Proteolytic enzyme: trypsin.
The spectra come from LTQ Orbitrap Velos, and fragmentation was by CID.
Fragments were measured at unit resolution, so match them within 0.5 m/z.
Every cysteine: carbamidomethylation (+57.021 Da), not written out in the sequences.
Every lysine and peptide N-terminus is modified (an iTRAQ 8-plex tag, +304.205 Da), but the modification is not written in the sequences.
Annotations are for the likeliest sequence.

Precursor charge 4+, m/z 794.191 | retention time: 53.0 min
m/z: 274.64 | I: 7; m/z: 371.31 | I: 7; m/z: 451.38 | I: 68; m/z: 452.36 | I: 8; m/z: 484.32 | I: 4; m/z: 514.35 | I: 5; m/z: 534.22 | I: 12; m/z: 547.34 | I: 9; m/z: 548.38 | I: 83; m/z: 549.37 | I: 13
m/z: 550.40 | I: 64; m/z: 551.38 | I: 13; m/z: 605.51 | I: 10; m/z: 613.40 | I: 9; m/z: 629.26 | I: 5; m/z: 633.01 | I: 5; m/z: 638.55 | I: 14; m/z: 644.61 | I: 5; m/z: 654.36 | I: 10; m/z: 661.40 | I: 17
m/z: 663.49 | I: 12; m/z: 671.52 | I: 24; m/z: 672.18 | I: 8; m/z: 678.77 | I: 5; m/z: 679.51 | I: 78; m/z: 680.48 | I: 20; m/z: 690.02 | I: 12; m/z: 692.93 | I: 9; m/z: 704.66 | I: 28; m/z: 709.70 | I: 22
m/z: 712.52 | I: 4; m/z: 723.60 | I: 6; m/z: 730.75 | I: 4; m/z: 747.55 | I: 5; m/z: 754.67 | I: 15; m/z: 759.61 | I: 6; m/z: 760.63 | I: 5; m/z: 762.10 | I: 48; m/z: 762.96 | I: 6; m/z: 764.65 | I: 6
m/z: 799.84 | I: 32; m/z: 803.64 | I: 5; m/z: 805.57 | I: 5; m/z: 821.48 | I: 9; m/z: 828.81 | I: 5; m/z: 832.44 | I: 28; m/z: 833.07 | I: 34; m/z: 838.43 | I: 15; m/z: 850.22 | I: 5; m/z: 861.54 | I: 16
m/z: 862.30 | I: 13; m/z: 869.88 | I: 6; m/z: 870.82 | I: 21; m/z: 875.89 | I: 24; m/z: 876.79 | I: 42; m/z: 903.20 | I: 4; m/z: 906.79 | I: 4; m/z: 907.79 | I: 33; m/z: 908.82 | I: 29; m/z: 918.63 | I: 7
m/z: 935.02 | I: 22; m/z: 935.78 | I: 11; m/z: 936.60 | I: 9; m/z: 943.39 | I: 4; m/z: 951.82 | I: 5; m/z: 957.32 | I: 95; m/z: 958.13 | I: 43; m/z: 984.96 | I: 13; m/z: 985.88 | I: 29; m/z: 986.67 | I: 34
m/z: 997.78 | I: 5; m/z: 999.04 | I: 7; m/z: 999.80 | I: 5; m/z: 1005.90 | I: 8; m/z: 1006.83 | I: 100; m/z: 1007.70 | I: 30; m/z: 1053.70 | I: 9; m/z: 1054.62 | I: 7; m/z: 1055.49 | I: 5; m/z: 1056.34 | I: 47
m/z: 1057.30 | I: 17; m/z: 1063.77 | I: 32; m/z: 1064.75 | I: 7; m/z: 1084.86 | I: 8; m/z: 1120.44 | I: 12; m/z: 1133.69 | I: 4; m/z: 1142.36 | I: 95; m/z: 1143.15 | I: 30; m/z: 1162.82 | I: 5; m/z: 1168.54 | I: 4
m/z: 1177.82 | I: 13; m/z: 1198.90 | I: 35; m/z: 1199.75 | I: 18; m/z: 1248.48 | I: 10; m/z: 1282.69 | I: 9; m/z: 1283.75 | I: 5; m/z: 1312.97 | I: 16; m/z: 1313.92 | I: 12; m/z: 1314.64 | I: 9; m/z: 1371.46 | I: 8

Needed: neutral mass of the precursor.
3172.735 Da, where the mass equals 4 times (m/z − 1.00728).

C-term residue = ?
Lysine (K).

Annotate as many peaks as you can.
y1 +K 451.38, y2 +V 550.40, y3 +E 679.51, y7 1063.77, y8 +V 1162.82, y13(2+) 838.43, b3 +NGE 605.51, b7(2+) 692.93, b10(2+) +NAE 850.22, b11(2+) +D 907.79, b12(2+) +V 957.32, b14(2+) +VV 1056.34, b15(2+) +G 1084.86, b16(2+) +D 1142.36, b17(2+) +L 1198.90, b18(2+) +V 1248.48, b19(2+) +E 1312.97, y3-H2O 661.40, b13(2+) or y6 1006.83, y1 M+1 452.36, y2 M+1 551.38, y3 M+1 680.48, y7 M+1 1064.75

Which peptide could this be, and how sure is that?
NGEKM(+15.99)SINAEDVVVGDLVEVK
Estimated confidence: 0.99
Lower-ranked matches: none found

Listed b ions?
b3, b7, b10, b11, b12, b14, b15, b16, b17, b18 and b19.

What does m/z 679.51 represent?
The annotation at m/z 679.51 is y3, which stands for the last 3 residues (EVK), charge 1+.